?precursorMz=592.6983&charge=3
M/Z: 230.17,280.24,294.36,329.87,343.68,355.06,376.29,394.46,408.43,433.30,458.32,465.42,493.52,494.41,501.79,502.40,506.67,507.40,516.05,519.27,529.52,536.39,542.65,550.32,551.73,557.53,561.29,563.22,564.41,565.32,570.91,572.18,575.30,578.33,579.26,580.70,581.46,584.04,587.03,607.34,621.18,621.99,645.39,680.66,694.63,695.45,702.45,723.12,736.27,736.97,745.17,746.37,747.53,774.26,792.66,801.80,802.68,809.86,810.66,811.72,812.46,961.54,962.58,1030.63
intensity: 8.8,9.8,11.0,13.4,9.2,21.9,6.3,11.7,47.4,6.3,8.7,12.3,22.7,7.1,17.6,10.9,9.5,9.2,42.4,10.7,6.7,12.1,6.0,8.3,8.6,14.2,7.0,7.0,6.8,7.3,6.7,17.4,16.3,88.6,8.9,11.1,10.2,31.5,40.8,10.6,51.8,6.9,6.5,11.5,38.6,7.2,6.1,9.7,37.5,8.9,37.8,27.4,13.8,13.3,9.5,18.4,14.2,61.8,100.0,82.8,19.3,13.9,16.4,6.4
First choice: (tmt)-K(tmt)VEGGTPLFTLR, probability 0.99
Mass error: +1.1 ppm
Backbone bonds with an ion: 9 of 11
Protein's organism: Mus musculus
Residues the ladder does not order: P7-L8
Identified fragments: 621.18 b8++ | 408.43 b3++ | 516.05 b6++ | 587.03 precursor-H2O+++ | 694.63 b9++ | 745.17 b10++ | 801.80 b11++ | 961.54 y9 | 465.42 b5++ | 536.39 y4 | 294.36 b1++ | 519.27 y4-NH3 | 792.66 b11-H2O++ | 343.68 b2++ | 1030.63 b6

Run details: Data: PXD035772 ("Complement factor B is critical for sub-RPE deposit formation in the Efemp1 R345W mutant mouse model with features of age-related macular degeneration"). Species sampled: Mus musculus. Cleaved with trypsin. The instrument was Orbitrap Fusion Lumos, and the fragmentation method was CID. Fragment m/z values are accurate only to about 0.5.